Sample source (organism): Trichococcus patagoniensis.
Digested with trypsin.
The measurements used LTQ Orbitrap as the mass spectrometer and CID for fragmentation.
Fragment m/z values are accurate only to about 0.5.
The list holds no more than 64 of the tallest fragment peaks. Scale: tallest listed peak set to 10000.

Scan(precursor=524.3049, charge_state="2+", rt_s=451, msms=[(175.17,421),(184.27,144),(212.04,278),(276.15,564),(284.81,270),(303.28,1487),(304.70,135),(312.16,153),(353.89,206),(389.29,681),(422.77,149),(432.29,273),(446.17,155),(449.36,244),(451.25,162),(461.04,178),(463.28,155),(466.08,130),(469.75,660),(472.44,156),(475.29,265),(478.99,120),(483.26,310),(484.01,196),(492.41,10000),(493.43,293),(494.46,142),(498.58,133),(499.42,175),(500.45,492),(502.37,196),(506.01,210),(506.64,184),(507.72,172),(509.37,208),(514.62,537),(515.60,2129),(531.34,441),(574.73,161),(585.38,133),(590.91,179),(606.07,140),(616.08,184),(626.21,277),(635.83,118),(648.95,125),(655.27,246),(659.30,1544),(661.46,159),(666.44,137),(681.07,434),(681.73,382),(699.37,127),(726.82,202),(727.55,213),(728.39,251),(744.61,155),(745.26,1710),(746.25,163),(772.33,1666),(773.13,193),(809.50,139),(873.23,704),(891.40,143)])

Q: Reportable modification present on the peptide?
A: Yes, list oxidation on M1.

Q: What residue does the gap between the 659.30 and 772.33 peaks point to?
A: Here the gap is 113.03, a match for leucine or isoleucine (L/I) with its residue mass of 113.08.

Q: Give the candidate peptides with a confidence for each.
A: M(+15.99)KLQVEKR (confidence 99%)

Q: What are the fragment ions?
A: {"175.17": "y(1)+", "303.28": "y(2)+", "432.29": "y(3)+", "531.34": "y(4)+", "659.30": "y(5)+", "772.33": "y(6)+", "276.15": "b(2)+", "389.29": "b(3)+", "745.26": "b(6)+", "727.55": "b(6)-H2O+", "728.39": "b(6)-NH3+", "515.60": "precursor-H2O++", "746.25": "b(6)+ M+1", "773.13": "y(6)+ M+1"}

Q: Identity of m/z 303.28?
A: m/z 303.28 is due to y(2)+, that is, the last 2 residues (KR), charge 1+.

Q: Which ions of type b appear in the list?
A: b2, b3 and b6.